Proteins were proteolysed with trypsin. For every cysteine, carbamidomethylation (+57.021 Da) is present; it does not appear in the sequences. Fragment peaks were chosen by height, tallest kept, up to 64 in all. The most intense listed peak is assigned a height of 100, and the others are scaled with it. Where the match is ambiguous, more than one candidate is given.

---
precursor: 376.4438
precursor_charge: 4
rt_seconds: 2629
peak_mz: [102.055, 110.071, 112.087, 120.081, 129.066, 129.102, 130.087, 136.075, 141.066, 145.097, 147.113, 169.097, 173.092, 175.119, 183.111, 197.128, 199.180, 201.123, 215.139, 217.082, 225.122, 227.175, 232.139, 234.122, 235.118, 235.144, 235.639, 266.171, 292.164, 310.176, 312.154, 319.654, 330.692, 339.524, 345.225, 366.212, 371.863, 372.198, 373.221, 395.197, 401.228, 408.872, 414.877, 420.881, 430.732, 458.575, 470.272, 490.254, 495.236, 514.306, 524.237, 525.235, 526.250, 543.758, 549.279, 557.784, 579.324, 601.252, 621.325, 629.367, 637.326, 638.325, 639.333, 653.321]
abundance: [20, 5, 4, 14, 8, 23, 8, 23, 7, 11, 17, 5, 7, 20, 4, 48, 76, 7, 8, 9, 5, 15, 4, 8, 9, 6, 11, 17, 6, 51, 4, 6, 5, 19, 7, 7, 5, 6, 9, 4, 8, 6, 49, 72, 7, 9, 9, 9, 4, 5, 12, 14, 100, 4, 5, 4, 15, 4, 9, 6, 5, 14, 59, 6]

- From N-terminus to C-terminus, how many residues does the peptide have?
  It has 12 residues.

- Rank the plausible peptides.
  * ELEDREAELSRR - 99%

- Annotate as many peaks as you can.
  m/z 420.881: y_10^3
m/z 175.119: y_1
m/z 102.055: a_1
m/z 339.524: y_8^3
m/z 266.171: y_4^2
m/z 458.575: y_11^3
m/z 215.139: a_2
m/z 401.228: y_3-17
m/z 366.212: y_6^2
m/z 430.732: y_7^2
m/z 514.306: y_4-17
m/z 225.122: b_2-18
m/z 330.692: y_5^2
m/z 557.784: y_9-17^2
m/z 112.087: imm R-17

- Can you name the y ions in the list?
  y1, y4, y5, y6, y7, y8, y10 and y11.

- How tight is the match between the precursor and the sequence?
  Theoretical m/z 376.4444; mass error -1.6 ppm.

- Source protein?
  MICOS complex subunit Mic25 (Chchd6, Q91VN4), residues 178 to 189.